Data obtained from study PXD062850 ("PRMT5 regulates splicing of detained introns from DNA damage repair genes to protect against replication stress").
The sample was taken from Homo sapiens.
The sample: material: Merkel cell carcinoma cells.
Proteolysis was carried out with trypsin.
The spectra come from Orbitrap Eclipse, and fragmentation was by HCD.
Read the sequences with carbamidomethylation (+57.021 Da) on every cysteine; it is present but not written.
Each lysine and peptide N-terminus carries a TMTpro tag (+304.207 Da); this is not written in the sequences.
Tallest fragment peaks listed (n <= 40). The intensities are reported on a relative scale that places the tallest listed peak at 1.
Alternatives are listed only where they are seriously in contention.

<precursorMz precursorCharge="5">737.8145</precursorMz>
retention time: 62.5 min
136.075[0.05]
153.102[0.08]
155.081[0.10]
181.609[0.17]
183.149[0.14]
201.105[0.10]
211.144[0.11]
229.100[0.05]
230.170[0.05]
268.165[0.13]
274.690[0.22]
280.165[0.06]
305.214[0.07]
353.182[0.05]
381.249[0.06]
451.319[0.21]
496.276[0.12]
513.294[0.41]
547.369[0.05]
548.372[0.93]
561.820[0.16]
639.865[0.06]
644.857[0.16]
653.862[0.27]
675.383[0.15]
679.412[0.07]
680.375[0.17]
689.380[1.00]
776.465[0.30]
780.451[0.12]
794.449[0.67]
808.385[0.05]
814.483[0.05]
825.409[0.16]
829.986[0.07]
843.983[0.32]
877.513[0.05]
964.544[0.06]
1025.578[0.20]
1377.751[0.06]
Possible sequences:
#1 RPQQPNPPSAPLVPGLLDQSNPLSTPMPK (firm, 99%)
Modifications: only the fixed ones
Molecular formula: C152[13C]14H272N40[15N]4O47S
Calculated mass: 3684.0318 Da
Error: +1.2 ppm
Explained intensity: 83%
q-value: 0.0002
Source protein: General transcription factor 3C polypeptide 2 (GTF3C2, Q8WUA4)
Species: Homo sapiens
Residues whose order the peaks leave open: R1-Q4, P5-N6, P8-S9, P11-L12, P14-L23
Matched peaks: 155.08 -> int(PG); 183.15 -> int(PL-CO); 201.11 -> int(PM-CO); 211.14 -> int(PL); 229.10 -> int(PM); 268.17 -> int(PGL); 274.69 -> y2++; 305.21 -> cleaved tag; 353.18 -> int(PPSA); 381.25 -> int(APLV); 451.32 -> y1; 496.28 -> int(PGLLD); 513.29 -> b6++; 548.37 -> y2; 561.82 -> b7++; 653.86 -> b9++; 679.41 -> y3; 680.38 -> b10-H2O++; 689.38 -> b10++; 776.47 -> y4; 794.45 -> b12++; 814.48 -> b4; 843.98 -> b13++; 877.51 -> y5; 964.54 -> y6; 1025.58 -> b6; 1377.75 -> b10